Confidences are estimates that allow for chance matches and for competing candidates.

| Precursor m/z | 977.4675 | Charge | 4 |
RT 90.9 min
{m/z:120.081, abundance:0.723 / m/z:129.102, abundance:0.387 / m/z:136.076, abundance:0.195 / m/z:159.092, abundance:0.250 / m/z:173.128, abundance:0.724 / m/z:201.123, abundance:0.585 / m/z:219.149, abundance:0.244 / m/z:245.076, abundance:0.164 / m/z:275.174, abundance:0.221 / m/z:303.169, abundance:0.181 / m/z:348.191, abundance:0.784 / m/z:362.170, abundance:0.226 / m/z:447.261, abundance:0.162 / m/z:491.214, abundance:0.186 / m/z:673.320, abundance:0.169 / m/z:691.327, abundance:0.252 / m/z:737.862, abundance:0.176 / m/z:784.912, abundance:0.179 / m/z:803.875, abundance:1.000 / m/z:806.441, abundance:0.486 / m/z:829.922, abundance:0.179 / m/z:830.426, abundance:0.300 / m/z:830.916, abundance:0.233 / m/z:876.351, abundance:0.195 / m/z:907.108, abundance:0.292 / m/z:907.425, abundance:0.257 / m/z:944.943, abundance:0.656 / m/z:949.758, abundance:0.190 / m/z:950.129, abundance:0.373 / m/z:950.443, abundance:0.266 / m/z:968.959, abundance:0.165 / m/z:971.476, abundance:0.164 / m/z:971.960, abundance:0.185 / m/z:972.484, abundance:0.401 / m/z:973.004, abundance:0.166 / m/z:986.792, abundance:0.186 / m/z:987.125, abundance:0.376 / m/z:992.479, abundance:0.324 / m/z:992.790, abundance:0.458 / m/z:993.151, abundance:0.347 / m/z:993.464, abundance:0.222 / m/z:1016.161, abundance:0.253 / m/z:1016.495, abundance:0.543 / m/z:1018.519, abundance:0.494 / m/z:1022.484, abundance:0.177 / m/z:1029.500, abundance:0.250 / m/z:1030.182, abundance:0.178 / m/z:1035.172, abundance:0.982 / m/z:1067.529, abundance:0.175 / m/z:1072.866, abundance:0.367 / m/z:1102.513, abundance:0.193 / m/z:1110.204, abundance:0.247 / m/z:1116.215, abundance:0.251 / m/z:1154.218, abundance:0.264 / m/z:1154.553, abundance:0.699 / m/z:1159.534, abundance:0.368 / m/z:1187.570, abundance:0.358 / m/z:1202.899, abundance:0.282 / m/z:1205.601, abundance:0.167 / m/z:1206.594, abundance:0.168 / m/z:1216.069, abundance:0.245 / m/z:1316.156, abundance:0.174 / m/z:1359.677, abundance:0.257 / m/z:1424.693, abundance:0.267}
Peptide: SIFVDELGAQESSLLNC[Carbamidomethyl]TPKEDFGGGHPDPNLTYAK - 90%
Formula: C171H260N44O59S
Calculated mass: 3905.8418 Da
Precursor mass error: -0.2 ppm
Cleavages seen: 14 of 35
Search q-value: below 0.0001
Observed mass: 3905.841 Da
Order taken from the database: S1-I2, D5-E6, Q10-L14, P19-H27, P28-D29, P30-K36
Peak assignments: y(7) (806.441) | y(9) (1018.519) | y(18)^2 (971.960) | y(19)^2 (1022.484) | y(20)^2 (1102.513) | y(21)^2 (1159.534) | y(22)^2 (1216.069) | y(27)^3 (992.479) | y(28)^3 (1016.161) | y(29)^3 (1035.172) | y(30)^3 (1072.866) | y(32)^3 (1154.218) | b(2) (201.123) | b(3) (348.191) | b(4) (447.261) | b(6) (691.327) | y(1)-H2O (129.102) | b(6)-H2O (673.320) | a(2) (173.128) | internal FVD (362.170) | internal FVDE (491.214) | imm(F) (120.081) | imm(Y) (136.076) | y(28)^3 iso1 (1016.495) | y(32)^3 iso1 (1154.553)

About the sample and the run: Sample conditions: material: tempeh; extract: SDS lysate, S-Trap tryptic peptides. Proteolysis: trypsin. Setup: Orbitrap Exploris 480, HCD.